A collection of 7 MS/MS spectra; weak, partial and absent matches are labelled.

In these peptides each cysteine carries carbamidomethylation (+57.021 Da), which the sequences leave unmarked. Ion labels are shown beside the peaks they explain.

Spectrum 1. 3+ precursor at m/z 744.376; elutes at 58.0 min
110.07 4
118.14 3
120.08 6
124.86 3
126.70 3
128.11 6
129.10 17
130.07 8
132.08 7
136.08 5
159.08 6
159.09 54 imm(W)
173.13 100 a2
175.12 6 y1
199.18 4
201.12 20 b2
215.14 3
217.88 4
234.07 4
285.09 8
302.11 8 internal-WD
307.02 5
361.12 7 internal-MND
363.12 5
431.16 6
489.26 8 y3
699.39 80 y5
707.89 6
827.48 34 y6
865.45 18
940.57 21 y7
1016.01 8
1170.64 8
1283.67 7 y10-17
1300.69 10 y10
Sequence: TVWDWELMNDIKPIWQR via the M+1 peak (favoured) or TVWDWELMN(deam)DIKPIWQR (outside chance)

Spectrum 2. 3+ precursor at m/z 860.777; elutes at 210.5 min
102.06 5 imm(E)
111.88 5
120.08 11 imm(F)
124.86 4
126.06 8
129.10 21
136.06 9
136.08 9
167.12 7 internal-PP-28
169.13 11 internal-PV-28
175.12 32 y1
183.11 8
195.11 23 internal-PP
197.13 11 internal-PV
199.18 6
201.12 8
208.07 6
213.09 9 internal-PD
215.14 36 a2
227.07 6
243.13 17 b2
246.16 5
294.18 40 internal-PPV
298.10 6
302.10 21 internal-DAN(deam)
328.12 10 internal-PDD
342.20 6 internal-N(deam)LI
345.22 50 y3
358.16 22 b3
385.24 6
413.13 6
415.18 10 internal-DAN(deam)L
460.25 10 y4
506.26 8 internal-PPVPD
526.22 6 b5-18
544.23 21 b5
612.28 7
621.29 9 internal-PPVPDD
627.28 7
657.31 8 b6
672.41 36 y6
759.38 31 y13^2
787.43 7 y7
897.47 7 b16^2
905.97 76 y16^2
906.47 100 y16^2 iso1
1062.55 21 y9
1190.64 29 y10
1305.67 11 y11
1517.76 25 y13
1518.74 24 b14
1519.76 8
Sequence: IEDAN(deam)LIPPVPDDKFQDLVDAVR (secure)

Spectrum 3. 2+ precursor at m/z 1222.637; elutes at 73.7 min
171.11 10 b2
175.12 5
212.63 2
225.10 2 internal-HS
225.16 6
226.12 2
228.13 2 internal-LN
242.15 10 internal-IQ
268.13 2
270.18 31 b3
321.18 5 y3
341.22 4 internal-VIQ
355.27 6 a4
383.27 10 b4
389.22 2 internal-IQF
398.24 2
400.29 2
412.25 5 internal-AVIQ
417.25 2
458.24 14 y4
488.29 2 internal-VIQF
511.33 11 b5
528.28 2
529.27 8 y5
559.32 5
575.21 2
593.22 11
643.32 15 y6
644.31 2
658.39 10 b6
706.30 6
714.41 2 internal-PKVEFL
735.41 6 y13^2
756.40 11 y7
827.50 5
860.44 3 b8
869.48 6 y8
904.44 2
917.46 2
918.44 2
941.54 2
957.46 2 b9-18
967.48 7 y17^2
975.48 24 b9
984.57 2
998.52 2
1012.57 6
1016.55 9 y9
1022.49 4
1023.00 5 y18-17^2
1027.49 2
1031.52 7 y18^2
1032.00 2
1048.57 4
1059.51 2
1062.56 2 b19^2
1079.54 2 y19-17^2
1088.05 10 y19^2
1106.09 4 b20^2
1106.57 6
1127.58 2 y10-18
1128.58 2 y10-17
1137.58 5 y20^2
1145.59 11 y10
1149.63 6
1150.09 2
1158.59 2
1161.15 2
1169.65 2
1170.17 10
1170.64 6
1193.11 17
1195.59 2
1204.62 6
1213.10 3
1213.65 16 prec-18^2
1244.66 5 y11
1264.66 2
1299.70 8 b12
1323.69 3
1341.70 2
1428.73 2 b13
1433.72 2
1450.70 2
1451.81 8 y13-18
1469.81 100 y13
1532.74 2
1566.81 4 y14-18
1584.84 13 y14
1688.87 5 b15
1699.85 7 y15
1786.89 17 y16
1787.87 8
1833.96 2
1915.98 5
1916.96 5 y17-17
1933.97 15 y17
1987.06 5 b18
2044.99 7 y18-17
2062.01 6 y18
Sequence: VAVIQFSDDPKVEFLLNAHSSK (probable)

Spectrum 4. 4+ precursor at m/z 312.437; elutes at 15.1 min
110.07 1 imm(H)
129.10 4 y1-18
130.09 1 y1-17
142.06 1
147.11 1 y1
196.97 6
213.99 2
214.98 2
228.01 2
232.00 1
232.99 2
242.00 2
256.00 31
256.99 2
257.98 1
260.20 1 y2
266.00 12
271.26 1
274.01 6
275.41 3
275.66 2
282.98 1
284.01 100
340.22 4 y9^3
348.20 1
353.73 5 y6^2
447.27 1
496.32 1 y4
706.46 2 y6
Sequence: NNPSKPLHVIK (probable)

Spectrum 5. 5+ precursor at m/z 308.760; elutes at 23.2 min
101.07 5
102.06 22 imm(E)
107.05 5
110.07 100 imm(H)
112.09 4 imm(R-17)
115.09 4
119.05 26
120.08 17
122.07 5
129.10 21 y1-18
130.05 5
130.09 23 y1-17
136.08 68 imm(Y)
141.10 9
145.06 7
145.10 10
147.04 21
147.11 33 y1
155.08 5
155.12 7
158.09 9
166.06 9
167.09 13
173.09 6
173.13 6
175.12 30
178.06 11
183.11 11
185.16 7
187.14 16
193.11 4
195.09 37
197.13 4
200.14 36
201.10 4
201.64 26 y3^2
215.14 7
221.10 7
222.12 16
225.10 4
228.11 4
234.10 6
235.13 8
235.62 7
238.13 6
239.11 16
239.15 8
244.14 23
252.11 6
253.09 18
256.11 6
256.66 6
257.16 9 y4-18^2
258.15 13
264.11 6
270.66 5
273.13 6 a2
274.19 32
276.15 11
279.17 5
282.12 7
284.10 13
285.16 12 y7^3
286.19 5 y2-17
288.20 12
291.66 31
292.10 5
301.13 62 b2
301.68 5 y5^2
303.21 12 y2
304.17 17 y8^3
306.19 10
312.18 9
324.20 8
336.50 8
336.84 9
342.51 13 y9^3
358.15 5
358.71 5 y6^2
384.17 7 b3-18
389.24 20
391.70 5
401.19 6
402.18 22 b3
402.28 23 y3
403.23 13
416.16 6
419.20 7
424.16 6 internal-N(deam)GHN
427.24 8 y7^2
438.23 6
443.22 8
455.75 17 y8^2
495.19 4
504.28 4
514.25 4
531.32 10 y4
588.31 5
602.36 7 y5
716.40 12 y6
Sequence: YHTIN(deam)GHNAEVRK (secure)

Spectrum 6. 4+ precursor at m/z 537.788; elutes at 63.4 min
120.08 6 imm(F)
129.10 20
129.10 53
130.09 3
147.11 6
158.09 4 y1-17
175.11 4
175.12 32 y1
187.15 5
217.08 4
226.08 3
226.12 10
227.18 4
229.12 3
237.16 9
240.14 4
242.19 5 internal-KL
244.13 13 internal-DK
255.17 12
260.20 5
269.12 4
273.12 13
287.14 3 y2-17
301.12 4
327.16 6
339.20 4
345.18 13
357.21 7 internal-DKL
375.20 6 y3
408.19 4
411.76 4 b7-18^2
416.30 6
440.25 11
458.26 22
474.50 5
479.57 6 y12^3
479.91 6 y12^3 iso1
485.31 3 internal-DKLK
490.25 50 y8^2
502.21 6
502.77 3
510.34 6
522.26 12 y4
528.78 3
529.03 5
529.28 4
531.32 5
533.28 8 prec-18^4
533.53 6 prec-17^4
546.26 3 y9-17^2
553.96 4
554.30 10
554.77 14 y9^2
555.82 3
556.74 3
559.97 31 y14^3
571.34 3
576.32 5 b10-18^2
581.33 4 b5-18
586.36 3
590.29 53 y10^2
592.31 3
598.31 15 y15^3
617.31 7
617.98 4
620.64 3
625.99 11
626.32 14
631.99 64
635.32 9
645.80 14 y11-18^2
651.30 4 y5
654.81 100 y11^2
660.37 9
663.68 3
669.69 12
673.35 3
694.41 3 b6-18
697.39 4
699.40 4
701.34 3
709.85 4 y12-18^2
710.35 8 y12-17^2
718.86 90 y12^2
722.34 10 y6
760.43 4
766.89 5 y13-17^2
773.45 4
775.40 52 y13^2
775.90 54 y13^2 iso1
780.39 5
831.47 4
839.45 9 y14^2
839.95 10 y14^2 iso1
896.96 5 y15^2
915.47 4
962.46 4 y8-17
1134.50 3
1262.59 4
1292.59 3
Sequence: (ac)-LLSDKLKEAETRAEFAER (secure)

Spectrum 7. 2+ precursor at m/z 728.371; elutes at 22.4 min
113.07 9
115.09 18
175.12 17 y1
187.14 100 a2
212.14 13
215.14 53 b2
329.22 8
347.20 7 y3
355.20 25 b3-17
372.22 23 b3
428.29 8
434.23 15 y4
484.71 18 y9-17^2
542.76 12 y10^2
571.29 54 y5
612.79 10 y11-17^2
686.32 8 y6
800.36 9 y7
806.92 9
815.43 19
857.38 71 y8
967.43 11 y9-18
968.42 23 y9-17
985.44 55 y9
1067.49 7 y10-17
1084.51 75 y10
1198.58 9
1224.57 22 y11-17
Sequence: TLR(cit)VQGNDHSATR (secure)

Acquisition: This sample is of Homo sapiens origin. The proteins were cleaved with trypsin. For these spectra the fragmentation method was HCD.